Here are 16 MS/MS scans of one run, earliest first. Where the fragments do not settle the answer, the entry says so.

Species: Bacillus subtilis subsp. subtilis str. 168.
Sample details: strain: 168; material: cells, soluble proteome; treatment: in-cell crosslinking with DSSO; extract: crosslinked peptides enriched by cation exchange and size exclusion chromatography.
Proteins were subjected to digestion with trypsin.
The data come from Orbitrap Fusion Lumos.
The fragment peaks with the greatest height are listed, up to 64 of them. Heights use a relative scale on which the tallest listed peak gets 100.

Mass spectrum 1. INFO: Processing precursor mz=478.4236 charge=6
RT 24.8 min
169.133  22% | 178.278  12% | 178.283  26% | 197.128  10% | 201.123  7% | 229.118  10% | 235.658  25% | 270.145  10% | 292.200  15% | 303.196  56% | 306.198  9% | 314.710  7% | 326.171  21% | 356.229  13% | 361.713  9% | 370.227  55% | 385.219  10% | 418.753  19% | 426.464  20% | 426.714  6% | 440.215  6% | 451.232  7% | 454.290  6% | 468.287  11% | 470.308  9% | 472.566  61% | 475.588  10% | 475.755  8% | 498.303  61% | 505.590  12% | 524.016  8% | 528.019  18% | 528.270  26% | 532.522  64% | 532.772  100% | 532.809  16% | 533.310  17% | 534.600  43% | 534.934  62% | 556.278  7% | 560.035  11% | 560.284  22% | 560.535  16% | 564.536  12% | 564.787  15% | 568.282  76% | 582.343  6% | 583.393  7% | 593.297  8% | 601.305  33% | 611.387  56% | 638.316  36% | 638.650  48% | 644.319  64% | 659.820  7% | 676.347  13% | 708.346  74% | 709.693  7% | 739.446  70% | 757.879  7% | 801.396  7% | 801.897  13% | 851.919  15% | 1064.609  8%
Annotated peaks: 169.133 is internal PV-CO | 197.128 is internal PV | 201.123 is internal VT | 229.118 is internal VE | 306.198 is b5^2 | 326.171 is internal PVE | 361.713 is b6-NH3^2 | 370.227 is b6^2 | 385.219 is b3 | 418.753 is b7^2 | 440.215 is y11^3 | 468.287 is b8^2 | 470.308 is a4 | 472.566 is y12^3 | 475.588 is parent-NH3^6 | 475.755 is parent-NH3^6 isotope | 498.303 is b4 | 505.590 is y13^3 | 532.809 is b9^2 | 533.310 is b9^2 isotope | 534.600 is y14^3 | 534.934 is y14^3 isotope | 568.282 is y15^3 | 582.343 is b10^2 | 583.393 is a5 | 593.297 is y5 | 601.305 is y16^3 | 611.387 is b5 | 644.319 is y17^3 | 659.820 is y11^2 | 676.347 is y12-CH4SO^2 | 708.346 is y12^2 | 709.693 is y19^3 | 739.446 is b6 | 757.879 is y13^2 | 801.396 is y14^2 | 801.897 is y14^2 isotope | 851.919 is y15^2 | 1064.609 is b9
Matches:
* VREIIQPVEVTSVPHSHQHVEGM[+15.9949]IK, 0.99

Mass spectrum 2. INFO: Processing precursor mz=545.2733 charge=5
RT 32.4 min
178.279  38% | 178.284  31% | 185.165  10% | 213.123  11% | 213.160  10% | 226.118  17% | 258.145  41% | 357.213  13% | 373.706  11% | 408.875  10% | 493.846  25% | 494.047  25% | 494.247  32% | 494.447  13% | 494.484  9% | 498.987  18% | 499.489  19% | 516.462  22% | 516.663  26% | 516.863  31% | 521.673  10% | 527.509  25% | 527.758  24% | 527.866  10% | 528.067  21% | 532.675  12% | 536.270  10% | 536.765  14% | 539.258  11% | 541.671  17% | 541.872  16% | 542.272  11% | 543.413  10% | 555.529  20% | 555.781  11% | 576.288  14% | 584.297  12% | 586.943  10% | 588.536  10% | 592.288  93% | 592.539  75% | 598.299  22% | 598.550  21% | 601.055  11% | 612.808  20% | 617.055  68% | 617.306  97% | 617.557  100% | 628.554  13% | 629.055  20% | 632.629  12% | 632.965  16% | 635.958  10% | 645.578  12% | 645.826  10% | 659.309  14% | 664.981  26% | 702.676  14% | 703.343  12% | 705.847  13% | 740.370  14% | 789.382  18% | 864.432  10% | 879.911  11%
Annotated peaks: 258.145 is b3 | 357.213 is b4 | 408.875 is y11^3 | 493.846 is y22^5 | 494.047 is y22^5 isotope | 494.247 is y22^5 2nd isotope | 494.447 is y22^5 3rd isotope | 516.462 is y23^5 | 516.663 is y23^5 isotope | 516.863 is y23^5 2nd isotope | 527.866 is y24^5 | 528.067 is y24^5 isotope | 541.671 is parent-H2O^5 | 541.872 is parent-NH3^5 | 584.297 is y10^2 | 586.943 is y16^3 | 612.808 is y11^2 | 632.629 is y17^3 | 632.965 is y17^3 isotope | 664.981 is y18^3 | 702.676 is y19^3 | 740.370 is y20^3 | 789.382 is y21^3 | 879.911 is y16^2
Matches:
* SGLVM[+15.9949]LLPHGYEGQGPEHSSGRIER, 0.90

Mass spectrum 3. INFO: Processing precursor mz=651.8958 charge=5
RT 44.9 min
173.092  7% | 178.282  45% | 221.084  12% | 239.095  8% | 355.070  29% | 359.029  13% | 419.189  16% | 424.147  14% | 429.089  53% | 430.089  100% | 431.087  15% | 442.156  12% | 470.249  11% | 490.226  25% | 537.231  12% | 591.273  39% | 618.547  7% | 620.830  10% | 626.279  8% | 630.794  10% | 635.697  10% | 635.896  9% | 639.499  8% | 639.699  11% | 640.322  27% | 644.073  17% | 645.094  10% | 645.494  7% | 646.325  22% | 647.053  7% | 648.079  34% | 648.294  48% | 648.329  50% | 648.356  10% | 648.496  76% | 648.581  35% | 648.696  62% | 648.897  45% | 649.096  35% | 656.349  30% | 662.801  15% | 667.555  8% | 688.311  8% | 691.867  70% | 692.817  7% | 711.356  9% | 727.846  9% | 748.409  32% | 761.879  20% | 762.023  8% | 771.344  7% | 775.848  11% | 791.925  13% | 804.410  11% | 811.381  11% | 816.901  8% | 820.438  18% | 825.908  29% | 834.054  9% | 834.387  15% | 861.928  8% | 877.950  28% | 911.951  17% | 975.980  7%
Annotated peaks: 419.189 is y3 | 490.226 is y4 | 591.273 is y5 | 648.294 is parent-H2O^5 | 648.496 is parent-NH3^5 | 648.696 is parent-NH3^5 isotope | 648.897 is parent-NH3^5 2nd isotope | 649.096 is parent-NH3^5 3rd isotope | 762.023 is b19^3
Matches:
* GVM[+15.9949]VEHHALVNLC[+71.0371]FWHHDAFSM[+15.9949]TAEDR, 0.60

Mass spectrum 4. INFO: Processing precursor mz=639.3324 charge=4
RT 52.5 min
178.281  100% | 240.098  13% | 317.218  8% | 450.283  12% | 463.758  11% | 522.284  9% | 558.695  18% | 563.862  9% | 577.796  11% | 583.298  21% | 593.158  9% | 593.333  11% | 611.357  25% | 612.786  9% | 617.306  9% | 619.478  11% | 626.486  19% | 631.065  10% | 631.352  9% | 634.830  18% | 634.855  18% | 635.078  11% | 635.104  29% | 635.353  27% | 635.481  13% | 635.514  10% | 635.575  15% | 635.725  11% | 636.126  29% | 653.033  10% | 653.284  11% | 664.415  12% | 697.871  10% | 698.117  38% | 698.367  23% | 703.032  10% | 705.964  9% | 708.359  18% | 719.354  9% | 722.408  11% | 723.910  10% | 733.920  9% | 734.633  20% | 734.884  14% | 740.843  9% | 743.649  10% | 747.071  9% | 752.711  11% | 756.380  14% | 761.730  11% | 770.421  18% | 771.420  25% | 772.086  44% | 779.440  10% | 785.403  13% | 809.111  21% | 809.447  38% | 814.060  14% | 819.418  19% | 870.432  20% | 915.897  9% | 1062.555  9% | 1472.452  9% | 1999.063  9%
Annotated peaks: 450.283 is y3 | 463.758 is y7^2 | 522.284 is b9^2 | 634.830 is parent-H2O^4 | 635.078 is parent-NH3^4 | 664.415 is y5 | 719.354 is y12-NH3^2 | 756.380 is y13^2 | 779.440 is y6 | 785.403 is y20^3 | 870.432 is y15^2
Matches:
* VTVHQHLDIGQGEVDFDTIFRK, 0.90

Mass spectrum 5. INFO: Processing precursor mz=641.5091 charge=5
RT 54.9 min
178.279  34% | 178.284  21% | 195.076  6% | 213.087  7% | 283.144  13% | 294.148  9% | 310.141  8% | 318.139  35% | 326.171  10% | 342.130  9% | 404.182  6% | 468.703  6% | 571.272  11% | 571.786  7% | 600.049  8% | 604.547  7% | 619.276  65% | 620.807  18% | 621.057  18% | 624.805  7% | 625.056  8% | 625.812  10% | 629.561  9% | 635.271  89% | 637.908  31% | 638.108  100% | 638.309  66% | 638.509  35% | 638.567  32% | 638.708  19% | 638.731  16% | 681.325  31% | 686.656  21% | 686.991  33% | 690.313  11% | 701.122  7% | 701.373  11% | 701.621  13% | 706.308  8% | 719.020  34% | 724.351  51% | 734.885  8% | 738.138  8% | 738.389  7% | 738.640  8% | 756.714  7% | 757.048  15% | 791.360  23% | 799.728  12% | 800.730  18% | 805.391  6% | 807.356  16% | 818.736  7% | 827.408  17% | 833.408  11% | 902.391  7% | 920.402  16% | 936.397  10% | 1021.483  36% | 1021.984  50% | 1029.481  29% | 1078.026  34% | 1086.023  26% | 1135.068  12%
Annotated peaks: 283.144 is a2 | 310.141 is y5^2 | 342.130 is internal PED | 619.276 is y5 | 637.908 is parent-H2O^5 | 638.108 is parent-NH3^5 | 638.309 is y11^2 | 686.656 is b17^3 | 686.991 is b17^3 isotope | 690.313 is y6 | 724.351 is b18^3 | 791.360 is y7 | 902.391 is y8-H2O | 920.402 is y8 | 1029.481 is b17^2 | 1086.023 is b18^2
Matches:
* FYAAHHPFTM[+15.9949]PVREDLELIETAPEDMK, 0.65
* FYAAHHPFTMPVREDLELIETAPEDM[+15.9949]K, 0.20
These differ only in where the modification sits.

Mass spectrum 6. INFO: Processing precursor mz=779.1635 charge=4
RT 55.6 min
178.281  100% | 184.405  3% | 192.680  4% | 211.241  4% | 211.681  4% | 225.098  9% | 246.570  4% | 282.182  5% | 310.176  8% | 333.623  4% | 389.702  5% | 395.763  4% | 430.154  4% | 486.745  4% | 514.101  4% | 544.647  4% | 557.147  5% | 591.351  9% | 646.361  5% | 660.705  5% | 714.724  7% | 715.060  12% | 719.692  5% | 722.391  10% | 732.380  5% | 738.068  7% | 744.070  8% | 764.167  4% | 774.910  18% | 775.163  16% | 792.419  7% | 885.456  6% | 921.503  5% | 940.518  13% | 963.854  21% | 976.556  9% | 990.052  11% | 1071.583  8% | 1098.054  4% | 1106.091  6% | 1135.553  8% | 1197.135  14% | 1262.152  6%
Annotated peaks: 225.098 is b2 | 282.182 is internal PLA | 310.176 is y2 | 486.745 is y8^2 | 591.351 is y5 | 714.724 is b19^3 | 715.060 is b19^3 isotope | 722.391 is y6 | 774.910 is parent-NH3^4 | 775.163 is parent-NH3^4 isotope | 885.456 is y7 | 940.518 is b17^2 | 963.854 is y25^3 | 990.052 is b18^2 | 1071.583 is b19^2 | 1098.054 is y19^2 | 1106.091 is b20-H2O^2 | 1135.553 is y9 | 1262.152 is b22^2
Matches:
* SHQLLLRAGFIRQNTSGVYSYMPLAYK, 0.90

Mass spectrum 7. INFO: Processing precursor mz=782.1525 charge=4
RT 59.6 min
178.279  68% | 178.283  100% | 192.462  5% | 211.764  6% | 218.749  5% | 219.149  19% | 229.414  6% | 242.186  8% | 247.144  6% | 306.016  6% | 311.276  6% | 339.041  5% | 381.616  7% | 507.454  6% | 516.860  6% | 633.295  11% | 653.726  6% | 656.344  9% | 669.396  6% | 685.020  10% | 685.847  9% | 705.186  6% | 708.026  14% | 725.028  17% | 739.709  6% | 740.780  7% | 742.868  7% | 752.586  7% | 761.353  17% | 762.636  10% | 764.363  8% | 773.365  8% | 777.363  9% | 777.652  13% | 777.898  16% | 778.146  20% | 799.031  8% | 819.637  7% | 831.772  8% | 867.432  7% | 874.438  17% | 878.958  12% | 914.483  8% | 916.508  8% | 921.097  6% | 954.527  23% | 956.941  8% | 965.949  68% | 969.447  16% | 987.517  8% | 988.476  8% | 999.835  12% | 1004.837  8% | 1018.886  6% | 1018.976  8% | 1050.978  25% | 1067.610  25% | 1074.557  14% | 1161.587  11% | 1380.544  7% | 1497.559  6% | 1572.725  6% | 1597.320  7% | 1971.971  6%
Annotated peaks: 633.295 is y5 | 669.396 is b7 | 761.353 is y6 | 777.652 is parent-H2O^4 | 777.898 is parent-NH3^4 | 778.146 is parent-NH3^4 isotope | 831.772 is b24^3 | 874.438 is y7 | 878.958 is b17^2 | 914.483 is b18^2 | 954.527 is b10 | 956.941 is y17-H2O^2 | 965.949 is y17^2 | 987.517 is y8 | 999.835 is y28^3 | 1067.610 is b11 | 1074.557 is y9 | 1161.587 is y10
Matches:
* KGLDIAALGDIKPSDFDAHSSLIQNETNR, 0.99

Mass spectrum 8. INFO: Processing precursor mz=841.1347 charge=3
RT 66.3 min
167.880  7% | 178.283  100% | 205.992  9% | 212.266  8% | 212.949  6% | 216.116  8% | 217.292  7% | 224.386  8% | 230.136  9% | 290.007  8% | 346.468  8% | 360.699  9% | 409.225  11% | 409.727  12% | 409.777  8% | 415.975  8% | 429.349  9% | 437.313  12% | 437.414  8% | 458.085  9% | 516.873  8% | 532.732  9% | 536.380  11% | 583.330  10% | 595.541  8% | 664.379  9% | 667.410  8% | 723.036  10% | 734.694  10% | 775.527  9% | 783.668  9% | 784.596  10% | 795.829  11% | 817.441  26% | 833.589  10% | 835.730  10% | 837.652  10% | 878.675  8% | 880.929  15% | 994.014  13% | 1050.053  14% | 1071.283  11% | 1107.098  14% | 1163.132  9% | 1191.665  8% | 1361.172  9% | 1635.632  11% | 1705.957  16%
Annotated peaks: 360.699 is y6^2 | 409.225 is y7^2 | 536.380 is b5 | 583.330 is y5 | 817.441 is y7 | 1050.053 is y18^2 | 1163.132 is y20^2
Matches:
* VPILLLLGEHEVIYDPHSALHR, 0.90

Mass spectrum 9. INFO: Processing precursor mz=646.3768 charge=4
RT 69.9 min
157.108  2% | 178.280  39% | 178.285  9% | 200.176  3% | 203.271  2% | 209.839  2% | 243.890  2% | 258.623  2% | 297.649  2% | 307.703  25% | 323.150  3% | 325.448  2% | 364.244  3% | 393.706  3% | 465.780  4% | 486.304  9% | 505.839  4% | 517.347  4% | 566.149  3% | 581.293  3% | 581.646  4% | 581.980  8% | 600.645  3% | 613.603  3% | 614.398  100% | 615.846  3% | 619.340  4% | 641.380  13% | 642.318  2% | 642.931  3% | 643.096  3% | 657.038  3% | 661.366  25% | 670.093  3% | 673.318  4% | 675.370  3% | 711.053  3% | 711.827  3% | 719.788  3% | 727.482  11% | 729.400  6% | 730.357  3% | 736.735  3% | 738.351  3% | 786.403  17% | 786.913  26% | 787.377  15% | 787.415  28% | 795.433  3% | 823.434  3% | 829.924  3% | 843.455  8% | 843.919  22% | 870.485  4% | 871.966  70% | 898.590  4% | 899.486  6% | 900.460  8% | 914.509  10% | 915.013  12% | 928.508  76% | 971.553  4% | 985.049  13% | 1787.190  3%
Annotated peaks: 307.703 is y5^2 | 364.244 is y6^2 | 465.780 is b7^2 | 505.839 is y9^2 | 517.347 is y4 | 581.646 is b15^3 | 581.980 is b15^3 isotope | 614.398 is y5 | 619.340 is b16^3 | 641.380 is y17^3 | 657.038 is b17^3 | 661.366 is b5 | 727.482 is y6 | 729.400 is b12^2 | 786.913 is b13^2 | 787.415 is b13^2 isotope | 843.455 is b14^2 | 871.966 is b15^2 | 928.508 is b16^2 | 985.049 is b17^2
Matches:
* RIIYDLRPMALDDLGLIPTLRK, 0.90

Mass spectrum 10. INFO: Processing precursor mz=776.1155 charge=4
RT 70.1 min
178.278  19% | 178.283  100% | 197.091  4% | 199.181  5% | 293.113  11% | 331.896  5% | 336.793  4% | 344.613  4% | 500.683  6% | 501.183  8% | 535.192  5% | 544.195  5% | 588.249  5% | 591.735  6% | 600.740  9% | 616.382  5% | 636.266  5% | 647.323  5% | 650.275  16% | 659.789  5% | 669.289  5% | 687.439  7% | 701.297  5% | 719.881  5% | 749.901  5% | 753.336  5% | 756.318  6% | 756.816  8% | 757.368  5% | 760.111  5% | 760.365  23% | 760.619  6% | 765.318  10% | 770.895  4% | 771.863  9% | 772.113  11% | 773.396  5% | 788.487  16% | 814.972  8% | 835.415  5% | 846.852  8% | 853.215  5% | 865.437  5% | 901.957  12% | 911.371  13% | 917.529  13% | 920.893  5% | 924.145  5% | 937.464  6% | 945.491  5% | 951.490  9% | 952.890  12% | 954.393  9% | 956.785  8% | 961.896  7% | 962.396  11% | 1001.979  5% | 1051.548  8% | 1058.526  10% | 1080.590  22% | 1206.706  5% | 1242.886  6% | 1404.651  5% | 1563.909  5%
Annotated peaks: 500.683 is b8^2 | 535.192 is b9-H2O^2 | 544.195 is b9^2 | 591.735 is b10-H2O^2 | 600.740 is b10^2 | 650.275 is b11^2 | 687.439 is y6 | 756.318 is b13-H2O^2 | 756.816 is b13-H2O^2 isotope | 760.111 is parent-CH4SO^4 | 765.318 is b13^2 | 771.863 is parent-NH3^4 | 772.113 is parent-NH3^4 isotope | 788.487 is y7 | 846.852 is b14^2 | 901.957 is y15^2 | 911.371 is b15^2 | 917.529 is y8 | 951.490 is y16^2 | 952.890 is b16-H2O^2 | 961.896 is b16^2 | 962.396 is b16^2 isotope | 1051.548 is y18^2 | 1080.590 is y9
Matches:
* AYNHDM[+15.9949]HDSLVTEYETVYETLDALKK, 0.90

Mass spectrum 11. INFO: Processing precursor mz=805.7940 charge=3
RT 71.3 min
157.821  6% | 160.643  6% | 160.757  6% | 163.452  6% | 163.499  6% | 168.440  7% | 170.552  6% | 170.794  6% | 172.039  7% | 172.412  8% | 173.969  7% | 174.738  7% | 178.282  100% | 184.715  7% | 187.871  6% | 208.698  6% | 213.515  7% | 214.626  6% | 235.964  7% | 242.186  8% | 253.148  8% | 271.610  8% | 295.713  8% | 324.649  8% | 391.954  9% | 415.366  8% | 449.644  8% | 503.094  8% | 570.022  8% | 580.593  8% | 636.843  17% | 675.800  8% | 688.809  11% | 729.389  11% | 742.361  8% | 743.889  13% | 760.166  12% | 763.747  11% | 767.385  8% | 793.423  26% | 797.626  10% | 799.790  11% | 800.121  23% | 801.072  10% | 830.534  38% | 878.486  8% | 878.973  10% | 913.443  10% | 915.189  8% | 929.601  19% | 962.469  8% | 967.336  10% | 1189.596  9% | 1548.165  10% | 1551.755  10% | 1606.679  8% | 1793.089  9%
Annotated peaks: 242.186 is y2-H2O | 743.889 is b13^2 | 793.423 is b14^2 | 799.790 is parent-H2O^3 | 800.121 is parent-NH3^3 | 830.534 is y8 | 878.486 is b16^2 | 929.601 is y9
Matches:
* KPTVHTAFFLENTVGLTSVLLK, 0.60

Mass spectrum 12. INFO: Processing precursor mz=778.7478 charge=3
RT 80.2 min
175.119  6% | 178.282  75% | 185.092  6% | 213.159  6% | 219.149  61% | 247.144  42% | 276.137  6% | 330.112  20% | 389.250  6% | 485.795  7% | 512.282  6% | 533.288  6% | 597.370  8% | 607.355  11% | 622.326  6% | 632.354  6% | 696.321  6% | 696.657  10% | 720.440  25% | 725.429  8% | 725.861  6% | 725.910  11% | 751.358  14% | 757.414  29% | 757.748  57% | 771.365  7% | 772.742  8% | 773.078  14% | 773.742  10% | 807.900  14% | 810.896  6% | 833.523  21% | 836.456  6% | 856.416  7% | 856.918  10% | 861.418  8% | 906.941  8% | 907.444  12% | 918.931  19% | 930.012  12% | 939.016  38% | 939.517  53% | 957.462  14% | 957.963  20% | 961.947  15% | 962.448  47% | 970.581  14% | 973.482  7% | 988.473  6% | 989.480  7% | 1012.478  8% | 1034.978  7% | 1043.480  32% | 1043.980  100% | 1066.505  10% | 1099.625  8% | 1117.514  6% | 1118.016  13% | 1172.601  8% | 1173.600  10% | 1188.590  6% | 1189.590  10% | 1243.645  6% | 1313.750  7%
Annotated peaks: 175.119 is y1 | 330.112 is b3 | 389.250 is y3 | 485.795 is y8^2 | 607.355 is y5 | 720.440 is y6 | 725.910 is y12^2 | 751.358 is b13^2 | 757.414 is parent-CH4SO^3 | 757.748 is parent-CH4SO^3 isotope | 772.742 is parent-H2O^3 | 773.078 is parent-NH3^3 | 807.900 is b14^2 | 833.523 is y7 | 930.012 is y16-H2O^2 | 939.016 is y16^2 | 939.517 is y16^2 isotope | 970.581 is y8 | 1099.625 is y9 | 1313.750 is y11
Matches:
* [-17.0265]-QAM[+15.9949]KPDTIHTLEHLLAFTIR, 0.99

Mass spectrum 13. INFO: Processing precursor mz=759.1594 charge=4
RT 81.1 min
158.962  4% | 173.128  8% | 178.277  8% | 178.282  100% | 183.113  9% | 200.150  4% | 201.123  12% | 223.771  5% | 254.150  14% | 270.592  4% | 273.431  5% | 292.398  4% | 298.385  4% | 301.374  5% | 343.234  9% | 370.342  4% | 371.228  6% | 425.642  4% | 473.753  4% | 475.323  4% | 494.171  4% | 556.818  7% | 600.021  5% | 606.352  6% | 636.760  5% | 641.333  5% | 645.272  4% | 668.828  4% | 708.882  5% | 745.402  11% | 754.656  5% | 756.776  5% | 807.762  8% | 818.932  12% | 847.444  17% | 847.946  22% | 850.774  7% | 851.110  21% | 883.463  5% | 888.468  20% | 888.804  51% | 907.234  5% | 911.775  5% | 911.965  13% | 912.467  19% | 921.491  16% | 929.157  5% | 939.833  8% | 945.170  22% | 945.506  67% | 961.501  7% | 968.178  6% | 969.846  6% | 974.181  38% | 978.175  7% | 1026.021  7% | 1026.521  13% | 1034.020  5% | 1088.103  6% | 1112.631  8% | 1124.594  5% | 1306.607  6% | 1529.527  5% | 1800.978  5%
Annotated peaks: 173.128 is a2 | 183.113 is b2-H2O | 201.123 is b2 | 254.150 is b3-H2O | 343.234 is a4 | 371.228 is b4 | 556.818 is b10^2 | 606.352 is b11^2 | 641.333 is y16^3 | 745.402 is y12^2 | 754.656 is parent-H2O^4 | 807.762 is y20^3 | 818.932 is y13^2 | 847.444 is y14^2 | 847.946 is y14^2 isotope | 850.774 is y21^3 | 851.110 is y21^3 isotope | 888.468 is y22^3 | 888.804 is y22^3 isotope | 911.965 is y15^2 | 912.467 is y15^2 isotope | 921.491 is y23^3 | 945.170 is y24^3 | 945.506 is y24^3 isotope | 961.501 is y16^2 | 974.181 is y25^3 | 1026.021 is y17^2 | 1026.521 is y17^2 isotope | 1112.631 is b10
Matches:
* LSAVLERLTEVEGFEQFLHRTFVGQK, 0.90

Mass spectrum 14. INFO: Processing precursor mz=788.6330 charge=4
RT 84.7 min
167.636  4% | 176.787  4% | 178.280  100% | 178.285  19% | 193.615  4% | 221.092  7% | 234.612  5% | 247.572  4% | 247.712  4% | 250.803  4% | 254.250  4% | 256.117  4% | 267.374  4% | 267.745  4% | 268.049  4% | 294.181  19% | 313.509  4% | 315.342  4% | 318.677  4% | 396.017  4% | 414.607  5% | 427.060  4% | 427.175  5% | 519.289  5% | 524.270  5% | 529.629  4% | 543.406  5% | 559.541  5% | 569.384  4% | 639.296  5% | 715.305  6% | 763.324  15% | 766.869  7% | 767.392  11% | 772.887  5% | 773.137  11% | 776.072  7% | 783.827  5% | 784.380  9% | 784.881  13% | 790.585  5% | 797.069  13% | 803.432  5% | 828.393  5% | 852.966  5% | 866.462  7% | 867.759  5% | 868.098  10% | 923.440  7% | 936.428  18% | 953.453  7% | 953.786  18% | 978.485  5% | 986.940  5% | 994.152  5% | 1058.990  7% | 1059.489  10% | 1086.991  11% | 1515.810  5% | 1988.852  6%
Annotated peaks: 221.092 is b2 | 294.181 is y2 | 524.270 is y4 | 639.296 is y5 | 715.305 is b12^2 | 763.324 is b7 | 767.392 is y6 | 784.380 is parent-NH3^4 | 797.069 is y20^3 | 828.393 is b14^2 | 866.462 is y7 | 867.759 is y22^3 | 868.098 is y22^3 isotope | 936.428 is b16^2 | 953.453 is b25^3 | 953.786 is b25^3 isotope | 1086.991 is b19^2
Matches:
* YGSDKPDTRFDM[+15.9949]LLTDVSDIVKDTEFK, 0.90

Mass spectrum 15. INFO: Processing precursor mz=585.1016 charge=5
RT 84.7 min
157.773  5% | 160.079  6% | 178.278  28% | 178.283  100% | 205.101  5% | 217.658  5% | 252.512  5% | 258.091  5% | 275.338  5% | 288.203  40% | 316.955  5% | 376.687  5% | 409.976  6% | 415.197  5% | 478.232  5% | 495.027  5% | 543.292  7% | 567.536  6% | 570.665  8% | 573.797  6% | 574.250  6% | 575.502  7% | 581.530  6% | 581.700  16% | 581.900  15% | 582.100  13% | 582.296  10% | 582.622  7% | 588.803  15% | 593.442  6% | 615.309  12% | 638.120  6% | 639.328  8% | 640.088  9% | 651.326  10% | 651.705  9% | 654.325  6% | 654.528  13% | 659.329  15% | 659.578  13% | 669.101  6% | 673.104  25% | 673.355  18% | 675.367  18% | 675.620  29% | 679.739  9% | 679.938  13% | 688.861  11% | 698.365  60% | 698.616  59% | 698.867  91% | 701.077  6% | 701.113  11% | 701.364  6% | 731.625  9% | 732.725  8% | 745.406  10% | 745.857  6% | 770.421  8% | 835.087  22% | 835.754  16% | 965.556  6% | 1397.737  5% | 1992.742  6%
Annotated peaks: 205.101 is a2 | 288.203 is y2 | 376.687 is y6^2 | 478.232 is b12^3 | 581.700 is parent-NH3^5 | 581.900 is parent-NH3^5 isotope | 582.100 is parent-NH3^5 2nd isotope | 582.296 is parent-NH3^5 3rd isotope | 588.803 is y10^2 | 615.309 is y5 | 639.328 is y11^2 | 688.861 is y12^2 | 732.725 is y19^3 | 745.406 is y13^2 | 770.421 is y20^3
Matches:
* MTDQHLEDLIVHIVTPLVDHPDDIR, 0.90

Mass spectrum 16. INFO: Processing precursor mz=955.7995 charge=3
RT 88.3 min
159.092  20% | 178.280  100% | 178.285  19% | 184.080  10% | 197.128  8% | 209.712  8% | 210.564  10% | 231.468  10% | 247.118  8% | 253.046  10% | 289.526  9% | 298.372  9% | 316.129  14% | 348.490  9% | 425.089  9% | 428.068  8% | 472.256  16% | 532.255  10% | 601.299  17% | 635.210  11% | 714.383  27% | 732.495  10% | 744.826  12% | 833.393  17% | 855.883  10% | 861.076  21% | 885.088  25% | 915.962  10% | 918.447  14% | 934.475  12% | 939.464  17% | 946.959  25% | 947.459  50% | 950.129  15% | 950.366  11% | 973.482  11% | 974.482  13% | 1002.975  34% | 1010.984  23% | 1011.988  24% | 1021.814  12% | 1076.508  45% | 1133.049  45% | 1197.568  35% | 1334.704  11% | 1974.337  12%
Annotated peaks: 159.092 is imm W | 197.128 is b2-H2O | 472.256 is b4 | 532.255 is y4 | 601.299 is b5 | 714.383 is b6 | 833.393 is y15^2 | 918.447 is y17^2 | 946.959 is y18^2 | 947.459 is y18^2 isotope | 950.129 is parent-NH3^3 | 973.482 is b8 | 974.482 is b8 isotope | 1010.984 is y19^2 | 1076.508 is y20^2 | 1133.049 is y21^2 | 1197.568 is y22^2
Matches:
* LTAWELMQGGIDVTLITDSM[+15.9949]AAHTM[+15.9949]K, 0.90